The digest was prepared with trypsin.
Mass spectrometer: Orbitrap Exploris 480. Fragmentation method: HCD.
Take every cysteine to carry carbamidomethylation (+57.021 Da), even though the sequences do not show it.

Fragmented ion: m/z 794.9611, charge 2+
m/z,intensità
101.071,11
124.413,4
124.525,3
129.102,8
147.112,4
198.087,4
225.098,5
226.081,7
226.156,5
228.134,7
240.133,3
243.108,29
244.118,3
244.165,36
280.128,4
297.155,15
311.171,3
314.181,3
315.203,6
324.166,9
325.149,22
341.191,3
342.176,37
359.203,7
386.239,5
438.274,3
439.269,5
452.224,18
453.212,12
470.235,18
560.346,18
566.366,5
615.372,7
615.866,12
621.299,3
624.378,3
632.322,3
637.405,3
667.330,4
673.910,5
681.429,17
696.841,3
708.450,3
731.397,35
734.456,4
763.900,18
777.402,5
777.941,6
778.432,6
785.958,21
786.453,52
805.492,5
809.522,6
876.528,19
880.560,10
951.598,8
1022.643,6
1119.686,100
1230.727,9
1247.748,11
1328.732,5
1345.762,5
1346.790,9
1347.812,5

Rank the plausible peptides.
1. QNVQPAAAKPVVAAPK (0.99)

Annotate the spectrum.
101.071 a1
129.102 y1-H2O
147.112 y1
225.098 b2-H2O
226.081 b2-NH3
226.156 y2-H2O
228.134 VQ internal
240.133 PAA internal
243.108 b2
244.165 y2
297.155 QPA internal
311.171 PAAA internal
314.181 a3
315.203 y3
324.166 b3-H2O
325.149 b3-NH3
342.176 b3
386.239 y4
452.224 b4-H2O
453.212 b4-NH3
470.235 b4
560.346 y12^2
615.866 y13-NH3^2
621.299 b6-NH3
624.378 y13^2
673.910 y14^2
681.429 y7
785.958 prec-H2O^2
786.453 prec-NH3^2
809.522 y8
880.560 y9
951.598 y10
1022.643 y11
1119.686 y12
1230.727 y13-NH3
1247.748 y13
1328.732 b14-NH3
1345.762 b14